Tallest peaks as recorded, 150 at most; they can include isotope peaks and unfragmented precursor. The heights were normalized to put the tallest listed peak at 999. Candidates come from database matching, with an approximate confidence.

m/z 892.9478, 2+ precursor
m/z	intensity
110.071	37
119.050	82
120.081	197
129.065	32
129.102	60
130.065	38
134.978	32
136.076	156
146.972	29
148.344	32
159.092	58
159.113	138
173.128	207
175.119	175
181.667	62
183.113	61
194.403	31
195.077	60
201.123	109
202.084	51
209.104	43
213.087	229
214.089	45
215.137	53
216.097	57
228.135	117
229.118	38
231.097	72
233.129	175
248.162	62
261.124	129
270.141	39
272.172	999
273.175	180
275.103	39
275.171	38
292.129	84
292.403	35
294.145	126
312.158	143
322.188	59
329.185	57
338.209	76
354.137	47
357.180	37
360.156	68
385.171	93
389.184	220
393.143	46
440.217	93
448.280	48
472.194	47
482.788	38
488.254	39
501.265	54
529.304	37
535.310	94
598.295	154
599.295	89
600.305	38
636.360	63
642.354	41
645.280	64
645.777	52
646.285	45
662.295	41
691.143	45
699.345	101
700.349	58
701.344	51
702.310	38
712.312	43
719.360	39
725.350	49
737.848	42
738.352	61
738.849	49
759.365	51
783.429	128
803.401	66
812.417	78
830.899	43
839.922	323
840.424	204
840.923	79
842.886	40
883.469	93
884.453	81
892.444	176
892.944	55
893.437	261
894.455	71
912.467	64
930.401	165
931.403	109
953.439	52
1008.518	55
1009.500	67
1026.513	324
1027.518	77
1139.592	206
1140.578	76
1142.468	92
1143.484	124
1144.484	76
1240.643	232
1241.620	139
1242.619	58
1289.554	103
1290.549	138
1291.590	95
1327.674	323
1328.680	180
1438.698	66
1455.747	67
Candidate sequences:
  ETVQSTLNEFTSSLTK, probability 0.99
Mods: none
Formula: C76H125N19O30
Calculated monoisotopic mass: 1783.8840 Da
Precursor mass error: -1.6 ppm
Matched intensity: 28%
Bonds covered: 12 of 15
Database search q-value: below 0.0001
From protein: Uncharacterized protein Rv0479c (Rv0479c, P9WKV7)
Protein positions: 292-307
Protein's organism: Mycobacterium tuberculosis
Measured neutral mass: 1783.881 Da
Fragment ions: 1026.513 = y9; 1327.674 = y12; 1240.643 = y11; 213.087 = b2-H2O; 1139.592 = y10; 120.081 = immonium F; 1328.680 = y12 13C; 312.158 = b3-H2O; 783.429 = y7; 535.310 = y5; 440.217 = b4-H2O; 884.453 = precursor-NH3^2; 1027.518 = y9 13C; 231.097 = b2; 1455.747 = y13; 1009.500 = y9-NH3; 1438.698 = y13-NH3; 912.467 = y8; 636.360 = y6; 248.162 = y2; 129.102 = y1-H2O; 329.185 = internal-TVQ; 1008.518 = y9-H2O; 448.280 = y4; 214.089 = b2-H2O 13C; 719.360 = y13-H2O^2; 357.180 = internal-LNE

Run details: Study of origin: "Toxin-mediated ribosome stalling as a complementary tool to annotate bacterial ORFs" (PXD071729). Origin (species): Mycobacterium tuberculosis H37Rv. Digestion enzyme: trypsin. Spectrometer: Orbitrap Eclipse.